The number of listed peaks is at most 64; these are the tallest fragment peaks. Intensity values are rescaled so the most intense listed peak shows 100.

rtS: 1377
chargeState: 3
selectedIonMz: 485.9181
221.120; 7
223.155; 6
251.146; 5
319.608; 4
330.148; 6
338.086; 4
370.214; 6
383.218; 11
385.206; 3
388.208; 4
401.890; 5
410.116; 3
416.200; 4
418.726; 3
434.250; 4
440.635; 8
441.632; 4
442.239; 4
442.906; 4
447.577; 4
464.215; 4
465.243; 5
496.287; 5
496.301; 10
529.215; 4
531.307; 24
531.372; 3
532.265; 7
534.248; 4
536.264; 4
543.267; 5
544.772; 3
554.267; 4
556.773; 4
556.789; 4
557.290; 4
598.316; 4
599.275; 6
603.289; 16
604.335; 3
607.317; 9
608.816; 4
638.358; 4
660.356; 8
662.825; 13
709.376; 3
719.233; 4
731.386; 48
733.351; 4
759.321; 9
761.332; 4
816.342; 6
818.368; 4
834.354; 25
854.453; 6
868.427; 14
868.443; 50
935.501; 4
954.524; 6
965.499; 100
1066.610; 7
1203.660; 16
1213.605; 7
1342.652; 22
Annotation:
mz,ion
434.250,y3
531.307,y4
660.356,y5
731.386,y6
868.443,y7
965.499,y8
556.789,y9²⁺
1213.605,y10
607.317,y10²⁺
1342.652,y11
598.316,y10-H2O²⁺
662.825,y11-H2O²⁺
557.290,y9²⁺ iso1
Proposed sequence: IETFPHAEPMRK (firm)
Chemical formula: C65H102N18O18S | Precursor error: -1.1 ppm | Intensity explained: 49% | Protein's organism: Caulobacter vibrioides
Likely co-fragmented peptide: LHHLVDDKIHAR (3+), giving y3 383.218, b3 388.208, y4 496.301, y10 1203.660

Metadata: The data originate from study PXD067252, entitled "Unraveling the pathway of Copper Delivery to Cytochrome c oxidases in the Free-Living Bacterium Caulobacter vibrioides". Material from Caulobacter vibrioides NA1000 was analysed. Sample conditions: strain: NA1000; material: whole cells. Digestion protease: trypsin. For these measurements the instrument was timsTOF Pro.